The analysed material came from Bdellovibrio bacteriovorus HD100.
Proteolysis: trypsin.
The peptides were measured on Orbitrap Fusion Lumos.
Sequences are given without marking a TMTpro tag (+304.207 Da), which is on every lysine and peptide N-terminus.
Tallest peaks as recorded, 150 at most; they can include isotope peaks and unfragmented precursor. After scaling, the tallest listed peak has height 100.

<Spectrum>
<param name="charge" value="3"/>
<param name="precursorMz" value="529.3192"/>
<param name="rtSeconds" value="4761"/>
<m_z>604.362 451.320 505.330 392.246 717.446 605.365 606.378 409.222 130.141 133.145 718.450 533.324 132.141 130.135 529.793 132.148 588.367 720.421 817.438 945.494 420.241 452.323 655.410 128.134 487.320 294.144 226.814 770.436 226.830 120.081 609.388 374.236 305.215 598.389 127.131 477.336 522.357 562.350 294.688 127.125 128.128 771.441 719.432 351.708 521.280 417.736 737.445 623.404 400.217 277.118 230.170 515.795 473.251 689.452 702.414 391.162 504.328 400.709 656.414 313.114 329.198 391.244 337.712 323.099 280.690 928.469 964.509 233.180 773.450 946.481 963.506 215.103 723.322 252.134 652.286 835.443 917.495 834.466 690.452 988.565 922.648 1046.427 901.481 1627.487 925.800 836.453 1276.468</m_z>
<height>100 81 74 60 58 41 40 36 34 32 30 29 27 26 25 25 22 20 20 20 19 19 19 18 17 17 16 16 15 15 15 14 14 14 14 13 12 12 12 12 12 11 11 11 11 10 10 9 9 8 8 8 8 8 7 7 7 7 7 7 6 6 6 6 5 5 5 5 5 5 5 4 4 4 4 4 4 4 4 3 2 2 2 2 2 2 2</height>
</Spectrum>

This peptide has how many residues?
Residues: 9.

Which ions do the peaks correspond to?
451.320  y1 +K
598.389  y2 +F
655.410  y3 +G
770.436  y4 +D
420.241  b1 +D
533.324  b2 +I
604.362  b3 +A
717.446  b4 +L
988.565  b7 +VDG
392.246  a1
505.330  a2
689.452  a4
215.103  internal-VD
120.081  Imm-F
305.215  whole tag
127.125  reporter ion
127.131  reporter ion
128.128  reporter ion
128.134  reporter ion
130.135  reporter ion
130.141  reporter ion
132.141  reporter ion
132.148  reporter ion
133.145  reporter ion
452.323  y1 iso1
605.365  b3 iso1
656.414  y3 iso1
690.452  a4 iso1
718.450  b4 iso1
771.441  y4 iso1

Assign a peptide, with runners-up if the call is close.
DIALVDGFK
Assignment confidence: very high, 99%